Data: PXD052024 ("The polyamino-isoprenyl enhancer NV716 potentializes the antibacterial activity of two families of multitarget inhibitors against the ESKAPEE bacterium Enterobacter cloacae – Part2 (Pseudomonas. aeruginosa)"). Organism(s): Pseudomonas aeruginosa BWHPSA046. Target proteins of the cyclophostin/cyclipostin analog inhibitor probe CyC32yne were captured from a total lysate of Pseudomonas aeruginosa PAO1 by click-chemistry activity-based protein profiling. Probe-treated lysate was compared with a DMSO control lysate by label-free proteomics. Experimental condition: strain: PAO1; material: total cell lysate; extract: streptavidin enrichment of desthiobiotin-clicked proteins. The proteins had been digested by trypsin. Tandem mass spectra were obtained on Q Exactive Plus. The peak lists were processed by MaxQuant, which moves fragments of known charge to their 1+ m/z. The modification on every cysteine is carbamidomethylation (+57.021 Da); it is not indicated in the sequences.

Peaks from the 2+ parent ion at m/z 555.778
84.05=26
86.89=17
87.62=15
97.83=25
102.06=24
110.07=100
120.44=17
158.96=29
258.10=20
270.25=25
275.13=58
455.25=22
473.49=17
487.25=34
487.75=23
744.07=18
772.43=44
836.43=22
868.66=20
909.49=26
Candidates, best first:
#1 HHVNISM[+15.9949]TR (prob. 90%)
Modifications: oxidation on M7
Explained intensity: 53%
Bond coverage: 2 of 8
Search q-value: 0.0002
Stretches of unproven order: V3-R9
Peak annotations:
* 836.43 = y7
* 487.25 = y8++
* 275.13 = b2
* 772.43 = y7-CH4SO
* 909.49 = y8-CH4SO
* 455.25 = y8-CH4SO++
* 110.07 = H immonium